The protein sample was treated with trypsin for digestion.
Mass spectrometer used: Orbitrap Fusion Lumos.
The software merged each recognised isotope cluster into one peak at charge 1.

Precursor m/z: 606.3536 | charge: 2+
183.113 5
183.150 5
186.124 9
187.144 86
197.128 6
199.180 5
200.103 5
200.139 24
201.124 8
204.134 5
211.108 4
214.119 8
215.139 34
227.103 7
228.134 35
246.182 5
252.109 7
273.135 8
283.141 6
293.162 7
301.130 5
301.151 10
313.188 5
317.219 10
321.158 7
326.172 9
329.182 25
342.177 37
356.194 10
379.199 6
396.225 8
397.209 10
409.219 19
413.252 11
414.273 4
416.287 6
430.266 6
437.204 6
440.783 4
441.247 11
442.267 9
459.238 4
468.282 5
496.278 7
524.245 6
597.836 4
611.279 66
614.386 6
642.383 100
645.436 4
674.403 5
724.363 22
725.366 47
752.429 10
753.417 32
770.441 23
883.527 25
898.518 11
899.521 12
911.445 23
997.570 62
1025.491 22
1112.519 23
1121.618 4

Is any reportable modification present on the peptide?
No, none.

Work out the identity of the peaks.
187.144  a2
197.128  b2-H2O
200.139  int LN-CO
215.139  b2
227.103  int PE
228.134  int LN
246.182  y2
317.219  y3
326.172  int PEV
329.182  b3
356.194  int NIQ
397.209  int PEVA
414.273  a4
416.287  y4
442.267  b4
496.278  int PEVAV
597.836  prec-NH3++
642.383  y6
752.429  y7-H2O
753.417  y7-NH3
770.441  y7
883.527  y8
997.570  y9

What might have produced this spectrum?
TLNIQPEVAVK - almost certain

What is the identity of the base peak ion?
m/z 642.383 is identified as y6, representing the last 6 residues (PEVAVK), charge 1+.

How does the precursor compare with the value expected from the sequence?
theoretical_mz=606.3533; error=+0.4 ppm.

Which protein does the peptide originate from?
Protein MLP2 (MLP2, P40457), residues 1612 to 1622.